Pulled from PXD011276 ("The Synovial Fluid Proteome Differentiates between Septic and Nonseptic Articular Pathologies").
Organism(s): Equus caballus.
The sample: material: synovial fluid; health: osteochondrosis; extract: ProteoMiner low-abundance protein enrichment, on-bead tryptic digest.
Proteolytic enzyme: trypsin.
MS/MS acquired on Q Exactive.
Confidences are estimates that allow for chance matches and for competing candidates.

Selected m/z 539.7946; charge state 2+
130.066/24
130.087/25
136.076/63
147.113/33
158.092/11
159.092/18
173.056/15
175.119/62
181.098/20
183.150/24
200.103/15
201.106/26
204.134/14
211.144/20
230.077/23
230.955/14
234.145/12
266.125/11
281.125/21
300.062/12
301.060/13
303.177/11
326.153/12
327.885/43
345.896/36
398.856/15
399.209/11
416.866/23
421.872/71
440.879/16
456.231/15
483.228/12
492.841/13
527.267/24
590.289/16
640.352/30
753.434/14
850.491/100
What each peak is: 850.491 = y(8), 175.119 = y(1), 640.352 = y(6), 201.106 = a(2), 527.267 = y(5), 456.231 = y(4), 753.434 = y(7), 326.153 = b(3), 266.125 = AHG internal, 158.092 = y(1)-17
Likeliest peptide: MPPIIAHGSR 99%
Modifications: none
Calculated mass: 1077.5753 Da
Error: -0.6 ppm
Explained intensity: 32%
Backbone bonds with an ion: 6 of 9
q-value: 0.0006
Protein match: Sushi domain-containing protein (LOC106783161, F6YWC0)
Taxon: Equus caballus
Neutral mass: 1077.575 Da